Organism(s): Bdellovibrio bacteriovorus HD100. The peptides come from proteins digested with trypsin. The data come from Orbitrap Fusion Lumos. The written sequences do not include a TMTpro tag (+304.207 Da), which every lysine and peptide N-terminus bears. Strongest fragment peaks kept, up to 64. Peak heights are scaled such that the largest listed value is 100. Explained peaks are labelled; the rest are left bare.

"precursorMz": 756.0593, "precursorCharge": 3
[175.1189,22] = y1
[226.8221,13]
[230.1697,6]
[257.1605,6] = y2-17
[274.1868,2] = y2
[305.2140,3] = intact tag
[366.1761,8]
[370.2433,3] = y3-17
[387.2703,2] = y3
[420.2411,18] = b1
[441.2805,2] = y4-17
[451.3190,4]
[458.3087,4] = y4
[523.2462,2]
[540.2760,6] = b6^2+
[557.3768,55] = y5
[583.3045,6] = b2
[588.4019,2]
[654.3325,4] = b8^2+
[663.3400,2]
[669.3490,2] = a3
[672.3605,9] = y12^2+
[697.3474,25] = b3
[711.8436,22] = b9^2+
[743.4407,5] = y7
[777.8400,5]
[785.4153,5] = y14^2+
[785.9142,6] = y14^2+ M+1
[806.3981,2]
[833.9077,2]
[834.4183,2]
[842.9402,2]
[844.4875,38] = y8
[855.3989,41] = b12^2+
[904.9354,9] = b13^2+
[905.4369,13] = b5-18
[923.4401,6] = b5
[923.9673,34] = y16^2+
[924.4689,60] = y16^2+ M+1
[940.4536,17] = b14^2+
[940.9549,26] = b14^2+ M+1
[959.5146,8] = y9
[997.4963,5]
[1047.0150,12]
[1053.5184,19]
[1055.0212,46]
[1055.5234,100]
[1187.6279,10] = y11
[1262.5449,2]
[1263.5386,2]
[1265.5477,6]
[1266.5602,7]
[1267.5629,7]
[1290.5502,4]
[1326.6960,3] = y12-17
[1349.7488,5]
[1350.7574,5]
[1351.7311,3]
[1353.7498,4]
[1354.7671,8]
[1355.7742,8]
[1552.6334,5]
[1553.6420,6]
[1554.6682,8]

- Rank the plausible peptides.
  DYNPERVEDTADVALVR - confident

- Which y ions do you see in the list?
  y1, y2, y3, y4, y5, y7, y8, y9, y11, y12, y14 and y16.

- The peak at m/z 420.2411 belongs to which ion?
  You are looking at b1 at m/z 420.2411, which corresponds to the first residue (D), charge 1+.

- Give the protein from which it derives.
  Putative serine protease (Bd2535, Q6MK75), residues 112 to 128.

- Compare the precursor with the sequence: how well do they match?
  m/z calculated: 756.0593. Resulting error: 0.0 ppm.